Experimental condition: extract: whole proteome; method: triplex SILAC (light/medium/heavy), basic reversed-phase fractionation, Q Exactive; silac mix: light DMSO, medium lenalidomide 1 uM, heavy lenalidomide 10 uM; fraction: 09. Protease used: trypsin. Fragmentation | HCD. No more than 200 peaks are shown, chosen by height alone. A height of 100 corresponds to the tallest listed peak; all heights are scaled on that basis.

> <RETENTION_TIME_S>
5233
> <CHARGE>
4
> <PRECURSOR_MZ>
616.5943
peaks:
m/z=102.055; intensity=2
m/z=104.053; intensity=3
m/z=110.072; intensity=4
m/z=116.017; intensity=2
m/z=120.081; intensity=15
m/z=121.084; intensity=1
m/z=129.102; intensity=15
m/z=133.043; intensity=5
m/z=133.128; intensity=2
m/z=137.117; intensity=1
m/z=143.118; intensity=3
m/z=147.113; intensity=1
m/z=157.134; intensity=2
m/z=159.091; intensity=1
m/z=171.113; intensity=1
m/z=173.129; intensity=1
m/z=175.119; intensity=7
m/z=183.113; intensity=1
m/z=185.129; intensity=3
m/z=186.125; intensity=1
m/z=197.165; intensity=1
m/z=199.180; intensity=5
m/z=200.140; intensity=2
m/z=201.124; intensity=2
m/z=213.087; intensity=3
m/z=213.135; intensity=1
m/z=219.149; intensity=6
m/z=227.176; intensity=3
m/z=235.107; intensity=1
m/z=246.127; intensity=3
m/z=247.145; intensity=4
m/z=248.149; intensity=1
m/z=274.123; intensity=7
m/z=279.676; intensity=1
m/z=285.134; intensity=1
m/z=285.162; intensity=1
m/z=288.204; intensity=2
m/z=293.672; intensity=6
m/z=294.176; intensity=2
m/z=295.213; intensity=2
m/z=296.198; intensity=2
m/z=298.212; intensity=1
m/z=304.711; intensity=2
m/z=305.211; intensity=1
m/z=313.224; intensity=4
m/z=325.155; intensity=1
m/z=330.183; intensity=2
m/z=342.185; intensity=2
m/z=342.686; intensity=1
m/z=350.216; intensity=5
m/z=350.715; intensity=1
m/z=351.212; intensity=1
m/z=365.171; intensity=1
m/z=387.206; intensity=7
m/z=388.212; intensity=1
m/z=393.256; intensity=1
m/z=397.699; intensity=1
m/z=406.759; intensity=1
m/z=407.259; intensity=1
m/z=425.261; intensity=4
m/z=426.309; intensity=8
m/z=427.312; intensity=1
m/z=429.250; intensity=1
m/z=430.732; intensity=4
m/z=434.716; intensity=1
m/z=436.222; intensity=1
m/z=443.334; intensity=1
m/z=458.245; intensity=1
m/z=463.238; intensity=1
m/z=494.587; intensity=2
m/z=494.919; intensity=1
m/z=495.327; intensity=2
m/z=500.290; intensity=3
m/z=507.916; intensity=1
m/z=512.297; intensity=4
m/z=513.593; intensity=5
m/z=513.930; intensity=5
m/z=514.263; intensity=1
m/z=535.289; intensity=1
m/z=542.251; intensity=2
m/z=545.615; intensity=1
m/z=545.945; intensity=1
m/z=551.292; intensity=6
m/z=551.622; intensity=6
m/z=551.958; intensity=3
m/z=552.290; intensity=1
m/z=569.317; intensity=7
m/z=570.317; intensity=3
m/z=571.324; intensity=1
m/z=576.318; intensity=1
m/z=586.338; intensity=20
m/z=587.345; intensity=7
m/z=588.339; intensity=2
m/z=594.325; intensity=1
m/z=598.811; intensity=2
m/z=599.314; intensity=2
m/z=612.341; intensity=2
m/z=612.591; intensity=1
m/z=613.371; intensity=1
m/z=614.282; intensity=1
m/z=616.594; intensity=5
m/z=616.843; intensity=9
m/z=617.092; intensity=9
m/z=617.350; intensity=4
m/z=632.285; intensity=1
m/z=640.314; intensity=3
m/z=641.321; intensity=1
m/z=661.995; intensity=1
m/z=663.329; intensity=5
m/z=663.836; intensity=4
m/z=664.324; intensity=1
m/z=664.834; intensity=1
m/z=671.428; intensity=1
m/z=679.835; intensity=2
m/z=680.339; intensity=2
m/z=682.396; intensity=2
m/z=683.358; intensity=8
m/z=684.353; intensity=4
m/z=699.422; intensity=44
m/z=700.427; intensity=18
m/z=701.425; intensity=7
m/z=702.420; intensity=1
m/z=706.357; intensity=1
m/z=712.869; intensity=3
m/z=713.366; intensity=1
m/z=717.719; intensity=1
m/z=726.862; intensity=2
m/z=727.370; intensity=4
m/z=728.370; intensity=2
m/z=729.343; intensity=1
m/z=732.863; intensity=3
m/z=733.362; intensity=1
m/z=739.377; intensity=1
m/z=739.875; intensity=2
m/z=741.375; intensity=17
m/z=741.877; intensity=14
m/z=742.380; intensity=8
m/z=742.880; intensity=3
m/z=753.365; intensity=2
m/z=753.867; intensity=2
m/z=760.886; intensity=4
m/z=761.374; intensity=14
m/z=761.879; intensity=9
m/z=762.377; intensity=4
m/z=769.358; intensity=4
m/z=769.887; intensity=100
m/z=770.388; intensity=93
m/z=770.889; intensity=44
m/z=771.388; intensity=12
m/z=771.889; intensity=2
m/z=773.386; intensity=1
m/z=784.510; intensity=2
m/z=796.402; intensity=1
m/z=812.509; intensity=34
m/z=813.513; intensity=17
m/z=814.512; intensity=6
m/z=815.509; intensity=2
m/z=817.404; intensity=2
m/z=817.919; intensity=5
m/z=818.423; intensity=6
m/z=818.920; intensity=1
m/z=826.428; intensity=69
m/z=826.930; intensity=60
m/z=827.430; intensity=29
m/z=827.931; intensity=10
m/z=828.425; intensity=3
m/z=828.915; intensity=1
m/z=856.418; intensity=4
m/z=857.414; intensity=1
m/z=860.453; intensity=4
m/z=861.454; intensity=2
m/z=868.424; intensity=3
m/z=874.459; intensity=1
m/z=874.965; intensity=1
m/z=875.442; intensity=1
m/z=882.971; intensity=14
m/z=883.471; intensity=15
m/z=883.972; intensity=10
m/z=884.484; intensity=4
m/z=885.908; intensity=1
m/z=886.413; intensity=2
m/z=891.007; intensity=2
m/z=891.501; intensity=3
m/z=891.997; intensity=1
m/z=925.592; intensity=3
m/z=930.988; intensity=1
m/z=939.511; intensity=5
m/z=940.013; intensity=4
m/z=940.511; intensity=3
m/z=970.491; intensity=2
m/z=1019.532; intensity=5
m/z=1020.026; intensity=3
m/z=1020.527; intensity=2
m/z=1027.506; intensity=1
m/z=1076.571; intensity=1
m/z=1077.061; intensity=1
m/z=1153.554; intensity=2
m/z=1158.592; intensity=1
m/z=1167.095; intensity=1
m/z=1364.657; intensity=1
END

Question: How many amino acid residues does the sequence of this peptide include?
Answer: It has 22 residues.

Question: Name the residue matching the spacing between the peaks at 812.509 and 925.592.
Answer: Observed 113.083, residue mass 113.084, matched to leucine or isoleucine (L/I).

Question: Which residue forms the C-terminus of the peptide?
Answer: Residue: arginine (R).

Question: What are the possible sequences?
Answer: KAILC[Carbamidomethyl]LLLGGVERDLENGSHIR
Probability: 0.99

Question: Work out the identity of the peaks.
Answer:
ion	m/z
immonium E	102.055
immonium H	110.072
immonium C(cam)	133.043
internal LG-28	143.118
internal AI-28	157.134
internal LG	171.113
y1	175.119
b2-17	183.113
internal AI	185.129
internal IL-28	199.180
b2	200.140
y3^2+	213.135
internal IL	227.176
internal LC[Carbamidomethyl]-28	246.127
internal LC[Carbamidomethyl]	274.123
y5^2+	285.162
y2	288.204
b5^2+	293.672
b5^2+ iso1	294.176
b3-18	295.213
b3-17	296.198
internal AIL	298.212
b3	313.224
y6^2+	342.185
y6^2+ iso1	342.686
b6^2+	350.216
b6^2+ iso1	350.715
internal ILC[Carbamidomethyl]	387.206
internal ILC[Carbamidomethyl] iso1	388.212
y7-18^2+	397.699
b7^2+	406.759
b7^2+ iso1	407.259
y3	425.261
b4	426.309
b4 iso1	427.312
internal AILC[Carbamidomethyl]	458.245
y13^3+	494.587
y13^3+ iso1	494.919
internal ILC[Carbamidomethyl]L	500.290
y4	512.297
y14^3+	513.593
y14^3+ iso1	513.930
internal ERDL	514.263
y15^3+	551.292
y15^3+ iso1	551.622
y15^3+ iso2	551.958
y15^3+ iso3	552.290
y5	569.317
y5 iso1	570.317
y5 iso2	571.324
b5	586.338
b5 iso1	587.345
y10^2+	598.811
y10^2+ iso1	599.314
parent-17^4+	612.341
parent-17^4+ iso1	612.591
parent^4+	616.594
parent^4+ iso1	616.843
parent^4+ iso2	617.092
y11^2+	663.329
y11^2+ iso1	663.836
a6	671.428
b6-17	682.396
y6	683.358
b6	699.422
b6 iso1	700.427
b6 iso2	701.425
y12^2+	712.869
y12^2+ iso1	713.366
y19^3+	717.719
y13-17^2+	732.863
y13-17^2+ iso1	733.362
y13^2+	741.375
y13^2+ iso1	741.877
y13^2+ iso2	742.380
y13^2+ iso3	742.880
y14-18^2+	760.886
y14-17^2+	761.374
y14-17^2+ iso1	761.879
y14-17^2+ iso2	762.377
y14^2+	769.887
y14^2+ iso1	770.388
y14^2+ iso2	770.889
y14^2+ iso3	771.388
a7	784.510
b7	812.509
b7 iso1	813.513
b7 iso2	814.512
b7 iso3	815.509
y15-17^2+	817.919
y15-17^2+ iso1	818.423
y15-17^2+ iso2	818.920
y15^2+	826.428
y15^2+ iso1	826.930
y15^2+ iso2	827.430
y15^2+ iso3	827.931
y16-17^2+	874.459
y16-17^2+ iso1	874.965
y16^2+	882.971
y16^2+ iso1	883.471
y16^2+ iso2	883.972
b16^2+	891.007
b16^2+ iso1	891.501
b16^2+ iso2	891.997
b8	925.592
y17-17^2+	930.988
y17^2+	939.511
y17^2+ iso1	940.013
y17^2+ iso2	940.511
y18^2+	1019.532
y18^2+ iso1	1020.026
y18^2+ iso2	1020.527

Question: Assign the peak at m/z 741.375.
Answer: m/z: 741.375 | Ion: y13^2+ | Description: the last 13 residues (GVERDLENGSHIR), charge 2+

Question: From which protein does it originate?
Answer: DNA replication licensing factor MCM3 (MCM3, P25205), residues 315 to 336.

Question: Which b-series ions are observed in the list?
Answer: b2, b3, b4, b5, b6, b7, b8 and b16.

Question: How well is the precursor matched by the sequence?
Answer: The m/z calculates to 616.5930, so the error is +2.2 ppm.